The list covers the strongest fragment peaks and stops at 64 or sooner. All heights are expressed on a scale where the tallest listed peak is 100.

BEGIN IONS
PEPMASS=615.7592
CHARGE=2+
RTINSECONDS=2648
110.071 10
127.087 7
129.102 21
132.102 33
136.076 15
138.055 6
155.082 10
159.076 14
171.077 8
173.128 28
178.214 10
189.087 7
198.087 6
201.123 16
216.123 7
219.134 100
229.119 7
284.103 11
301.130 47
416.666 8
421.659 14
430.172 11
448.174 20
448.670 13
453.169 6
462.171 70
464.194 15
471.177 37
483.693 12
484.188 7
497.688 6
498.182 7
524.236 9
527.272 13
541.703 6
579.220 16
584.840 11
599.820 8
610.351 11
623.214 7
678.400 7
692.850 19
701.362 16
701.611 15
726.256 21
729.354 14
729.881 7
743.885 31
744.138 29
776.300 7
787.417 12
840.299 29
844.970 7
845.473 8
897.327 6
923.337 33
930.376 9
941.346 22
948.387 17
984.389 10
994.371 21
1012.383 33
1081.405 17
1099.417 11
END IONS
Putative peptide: YHYDM[+15.9949]NTASL - firm
Mods: oxidation on M5
Monoisotopic mass: 1229.5023 Da
Bond coverage: 8 of 9
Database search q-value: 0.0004
Protein's organism: Homo sapiens
Observed mass: 1229.504 Da
Order taken from the database: Y1-H2
Peak labels: 219.13 y2 | 462.17 b7-H2O++ | 301.13 b2 | 471.18 b7++ | 132.10 y1 | 1012.38 b8 | 923.34 b7-H2O | 840.30 b6 | 941.35 b7 | 726.26 b5 | 994.37 b8-H2O | 1081.41 b9-H2O | 948.39 b8-CH4SO | 579.22 b4 | 201.12 y2-H2O | 464.19 b3 | 136.08 immonium Y | 159.08 internal-AS | 1099.42 b9 | 110.07 immonium H | 984.39 a8 | 498.18 b8-NH3++ | 776.30 b6-CH4SO | 497.69 b8-H2O++ | 541.70 b9-NH3++

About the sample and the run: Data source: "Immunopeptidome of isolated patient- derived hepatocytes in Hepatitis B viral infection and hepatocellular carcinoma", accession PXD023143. The sample was obtained from Homo sapiens. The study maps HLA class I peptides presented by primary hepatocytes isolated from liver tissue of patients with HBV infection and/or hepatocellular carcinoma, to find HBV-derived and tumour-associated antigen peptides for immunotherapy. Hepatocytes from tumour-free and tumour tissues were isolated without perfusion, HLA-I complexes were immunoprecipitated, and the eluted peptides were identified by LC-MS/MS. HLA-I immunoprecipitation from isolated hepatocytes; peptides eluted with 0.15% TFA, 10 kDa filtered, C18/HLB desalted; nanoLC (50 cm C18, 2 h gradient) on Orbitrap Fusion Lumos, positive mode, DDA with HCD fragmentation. Sample details: extract: HLA-I bound peptides (immunoprecipitation). The peptides under study were measured in the absence of a protease digestion step. Fragmentation was carried out by HCD, with Orbitrap Fusion Lumos as the instrument.